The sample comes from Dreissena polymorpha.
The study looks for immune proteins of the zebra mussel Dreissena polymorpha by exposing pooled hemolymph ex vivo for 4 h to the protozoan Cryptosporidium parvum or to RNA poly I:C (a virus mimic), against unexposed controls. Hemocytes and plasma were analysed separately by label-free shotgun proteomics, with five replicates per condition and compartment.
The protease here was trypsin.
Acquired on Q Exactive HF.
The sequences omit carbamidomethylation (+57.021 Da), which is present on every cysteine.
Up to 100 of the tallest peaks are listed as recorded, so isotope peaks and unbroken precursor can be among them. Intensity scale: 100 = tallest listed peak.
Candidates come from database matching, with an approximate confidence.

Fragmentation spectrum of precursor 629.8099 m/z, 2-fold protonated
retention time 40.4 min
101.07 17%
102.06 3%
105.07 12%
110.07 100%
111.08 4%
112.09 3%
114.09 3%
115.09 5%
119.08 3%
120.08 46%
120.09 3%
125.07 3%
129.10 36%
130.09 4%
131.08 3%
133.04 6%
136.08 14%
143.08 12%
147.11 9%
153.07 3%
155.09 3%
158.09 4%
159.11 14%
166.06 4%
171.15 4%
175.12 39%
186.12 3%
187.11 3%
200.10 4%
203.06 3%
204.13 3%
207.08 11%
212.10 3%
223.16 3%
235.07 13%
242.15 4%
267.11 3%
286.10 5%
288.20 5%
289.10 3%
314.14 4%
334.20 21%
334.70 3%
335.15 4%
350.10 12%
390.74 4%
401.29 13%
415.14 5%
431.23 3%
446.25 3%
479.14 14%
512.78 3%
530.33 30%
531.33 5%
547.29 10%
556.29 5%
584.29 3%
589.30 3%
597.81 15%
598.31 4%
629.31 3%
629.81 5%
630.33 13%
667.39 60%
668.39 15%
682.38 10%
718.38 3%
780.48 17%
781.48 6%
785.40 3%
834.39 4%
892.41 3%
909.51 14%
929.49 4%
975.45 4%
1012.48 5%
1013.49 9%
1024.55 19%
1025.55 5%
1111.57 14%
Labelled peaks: 175.12 (y1), 288.20 (y2), 401.29 (y3), 530.33 (y4), 667.39 (y5), 334.20 (y5++), 780.48 (y6), 390.74 (y6++), 909.51 (y7), 1024.55 (y8), 512.78 (y8++), 1111.57 (y9), 556.29 (y9++), 235.07 (b2), 350.10 (b3), 479.14 (b4), 158.09 (y1-NH3), 446.25 (y7-H2O++), 547.29 (y9-H2O++), 286.10 (b3-CH4SO), 415.14 (b4-CH4SO), 207.08 (a2), 597.81 (p-CH4SO++), 629.81 (p++), 203.06 (int. SD), 102.06 (immonium E), 110.07 (immonium H), 112.09 (immonium R-NH3), 111.08 (immonium H isotope), 334.70 (y5++ isotope), 531.33 (y4 isotope), 598.31 (p-CH4SO++ isotope), 668.39 (y5 isotope), 781.48 (y6 isotope), 1025.55 (y8 isotope)
Peptide call: M[Oxidation]SDEIHEIIR
Chance of being right: 99%
PTMs: oxidation on M1; Chemical formula: C52H87N15O19S; Precursor error: +2.3 ppm; Bond coverage: 9 of 9; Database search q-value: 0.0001; From protein: Vinculin (DPMN_012852, A0A9D4N7T8); Organism: Dreissena polymorpha; Order taken from the database: none